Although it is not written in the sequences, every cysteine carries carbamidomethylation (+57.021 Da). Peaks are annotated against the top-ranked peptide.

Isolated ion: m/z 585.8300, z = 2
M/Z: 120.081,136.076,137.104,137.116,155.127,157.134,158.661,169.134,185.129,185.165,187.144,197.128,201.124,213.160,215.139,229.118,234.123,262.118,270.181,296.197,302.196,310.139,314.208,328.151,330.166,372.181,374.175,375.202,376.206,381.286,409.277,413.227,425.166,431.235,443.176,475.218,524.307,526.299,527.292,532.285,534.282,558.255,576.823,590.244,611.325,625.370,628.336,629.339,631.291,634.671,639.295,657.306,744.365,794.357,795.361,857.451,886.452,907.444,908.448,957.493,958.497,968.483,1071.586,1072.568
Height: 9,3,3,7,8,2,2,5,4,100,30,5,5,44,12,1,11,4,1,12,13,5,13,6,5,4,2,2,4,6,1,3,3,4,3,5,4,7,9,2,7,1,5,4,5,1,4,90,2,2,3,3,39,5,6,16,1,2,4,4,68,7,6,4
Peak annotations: {"y4": 532.285, "y5": 629.339, "y6": 744.365, "y7": 857.451, "y8": 958.497, "y9": 1071.586, "b2": 213.160, "b3": 314.208, "y5-H2O": 611.325, "y9-H2O 2+": 527.292, "b3-H2O": 296.197, "b4-H2O": 409.277, "b5-H2O": 524.307, "a2": 185.165, "parent-H2O 2+": 576.823, "int. IT-CO": 187.144, "int. IT-H2O": 197.128, "int. IT": 215.139, "int. IN[Deamidated]": 229.118}
Shortlist:
1. VITIN[Deamidated]PRNSR (0.95)
Formula: C49H87N17O16
Theoretical neutral mass: 1169.6517 Da
Precursor mass error: -5.3 ppm
Protein's organism: Homo sapiens
Measured neutral mass: 1169.645 Da

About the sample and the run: Organism(s): Homo sapiens. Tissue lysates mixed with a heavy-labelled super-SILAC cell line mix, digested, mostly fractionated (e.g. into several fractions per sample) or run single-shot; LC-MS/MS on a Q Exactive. Which fragmentation method? HCD.